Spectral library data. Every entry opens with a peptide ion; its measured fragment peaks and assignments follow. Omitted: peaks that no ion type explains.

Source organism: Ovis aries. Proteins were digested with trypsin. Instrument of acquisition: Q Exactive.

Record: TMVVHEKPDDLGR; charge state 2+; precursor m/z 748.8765
[
110.0718 [5155] [imm. H]
143.1176 [2896] [internal-LG-CO]
158.0925 [1045] [y1-NH3]
171.1128 [1698] [internal-LG]
175.1192 [7242] [y1]
205.1012 [2253] [a2]
233.0956 [6053] [b2]
237.1345 [615] [internal-VH]
240.1340 [657] [internal-EK-H2O]
258.1451 [1331] [internal-EK]
267.1085 [1580] [internal-HE]
332.1650 [3343] [b3]
345.2249 [5591] [y3]
395.2057 [649] [internal-HEK]
460.2521 [3009] [y4]
568.2868 [717] [b5]
583.3028 [790] [y10^2+]
672.3311 [7754] [y6]
697.3322 [595] [b6]
800.4260 [6721] [y7]
929.4691 [6943] [y8]
1066.5308 [10000] [y9]
1165.6006 [961] [y10]
]
Match confidence: 0.99

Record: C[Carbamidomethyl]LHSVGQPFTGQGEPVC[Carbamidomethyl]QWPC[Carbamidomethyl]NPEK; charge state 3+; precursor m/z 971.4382
[
212.1021 [610] [internal-NP]
217.1320 [862] [internal-PF-CO]
227.1020 [352] [internal-EP]
245.1272 [799] [internal-PF]
289.0936 [1019] [internal-C[Carbamidomethyl]Q]
341.1469 [511] [internal-NPE]
346.1730 [602] [internal-PFT]
357.1578 [715] [internal-PVC[Carbamidomethyl]]
372.1325 [1287] [internal-PC[Carbamidomethyl]N]
373.2081 [1995] [y3]
411.1786 [957] [b3]
485.2132 [1148] [internal-PVC[Carbamidomethyl]Q]
487.2472 [732] [y4]
498.2105 [696] [b4]
531.2516 [379] [internal-PFTGQ]
579.2626 [989] [b5-H2O]
597.2764 [343] [b5]
654.2944 [779] [b6]
744.3351 [10000] [y6]
754.3652 [607] [a7]
764.3481 [701] [b7-H2O]
765.3279 [365] [b7-NH3]
782.3596 [5963] [b7]
930.4122 [1543] [y7]
1041.4401 [439] [y8-NH3]
1058.4551 [483] [y8]
1218.5006 [2867] [y9]
1414.6270 [4929] [y11]
1498.6460 [463] [b14]
]
Match confidence: 0.99

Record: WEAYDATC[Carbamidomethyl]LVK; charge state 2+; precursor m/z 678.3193
[
102.0551 [2084] [imm. E]
129.1024 [5405] [y1-H2O]
130.0863 [2377] [y1-NH3]
133.0435 [2186] [imm. C(cam)]
136.0758 [9111] [imm. Y]
147.1126 [3997] [y1]
159.0917 [10000] [imm. W]
246.1812 [1797] [y2]
288.1332 [2783] [a2]
316.1282 [4155] [b2]
350.1352 [1957] [internal-AYD]
387.1663 [1661] [b3]
519.2970 [1750] [y4]
620.3482 [1594] [y5]
691.3824 [1552] [y6]
806.4086 [3982] [y7]
969.4719 [2040] [y8]
1040.5065 [3484] [y9]
]
Match confidence: 0.99